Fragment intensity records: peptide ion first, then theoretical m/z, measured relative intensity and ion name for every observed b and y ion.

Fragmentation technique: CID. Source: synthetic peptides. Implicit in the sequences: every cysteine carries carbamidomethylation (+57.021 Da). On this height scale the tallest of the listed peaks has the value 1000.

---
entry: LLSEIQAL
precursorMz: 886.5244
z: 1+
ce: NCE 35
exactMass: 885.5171
m_z: [755.430,684.393,556.334,443.250,660.356,773.440,331.198,444.282,573.324]
rel: [1000,210,200,130,120,90,40,30,10]
label: ["b7","b6","b5","b4","y6","y7","y3","y4","y5"]

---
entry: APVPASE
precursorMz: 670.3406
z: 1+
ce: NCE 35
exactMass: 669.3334
m_z: [403.182,502.251,235.092,523.287,436.255,268.166,599.304,306.130]
rel: [1000,80,70,50,40,20,20,10]
label: ["y4","y5","y2","b6","b5","b3","y6","y3"]

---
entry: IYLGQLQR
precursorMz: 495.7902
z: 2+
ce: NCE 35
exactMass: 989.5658
m_z: [714.426,277.155,601.342,390.239,357.716,439.248,303.178,416.262,544.320,816.461,877.489,688.403,175.119,575.319,447.260]
rel: [1000,510,450,150,90,80,70,60,50,50,50,40,30,30,20]
label: ["y6","b2","y5","b3","y6(2+)","y7(2+)","y2","y3","y4","b7","y7","b6","y1","b5","b4"]

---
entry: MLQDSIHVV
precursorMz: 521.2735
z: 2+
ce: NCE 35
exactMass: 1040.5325
m_z: [797.415,669.357,217.155,399.211,462.734,245.132,354.214,455.753,373.190,554.330,413.200,910.499,467.298,488.217,825.392,575.249,688.333,924.461]
rel: [1000,580,540,410,370,340,180,180,170,160,140,120,110,110,110,60,60,30]
label: ["y7","y6","y2","y7(2+)","b8(2+)","b2","y3","y8(2+)","b3","y5","b7(2+)","y8","y4","b4","b7","b5","b6","b8"]

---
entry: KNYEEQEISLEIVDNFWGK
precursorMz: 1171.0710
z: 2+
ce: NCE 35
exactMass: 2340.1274
m_z: [1307.663,1034.479,1107.547,651.325,978.504,865.420,1420.747,1690.817,766.352,1363.638,1476.722,1220.631,1234.595,1575.790,921.395,1549.790,1107.023,1677.848,1121.511,1806.891,390.214,903.949,976.468,664.294,792.352,1951.928,537.282,775.398,902.934,1098.018,1069.507,1935.933,535.251,1804.860,968.470,1050.002,682.322,738.864,788.399,839.428,845.912]
rel: [1000,560,540,430,420,360,360,340,320,270,250,210,210,210,170,160,130,130,120,120,100,100,100,90,90,80,70,70,70,70,50,50,40,40,30,20,10,10,10,10,10]
label: ["y11","b8","y9","y5","y8","y7","y12","b14","y6","b11","b12","y10","b10","b13","b7","y13","y18(2+)","y14","b9","y15","y3","y15(2+)","b16(2+)","b5","b6","b16","y4","y13(2+)","b15(2+)","b18(2+)","b17(2+)","y16","b4","b15","y16(2+)","y17(2+)","b11(2+)","b12(2+)","b13(2+)","y14(2+)","b14(2+)"]

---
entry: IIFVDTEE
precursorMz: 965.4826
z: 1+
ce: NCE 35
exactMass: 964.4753
m_z: [818.429,739.314,689.387,588.339,592.246,473.312,374.244,852.399,493.178]
rel: [1000,280,220,140,140,80,50,40,30]
label: ["b7","y6","b6","b5","y5","b4","b3","y7","y4"]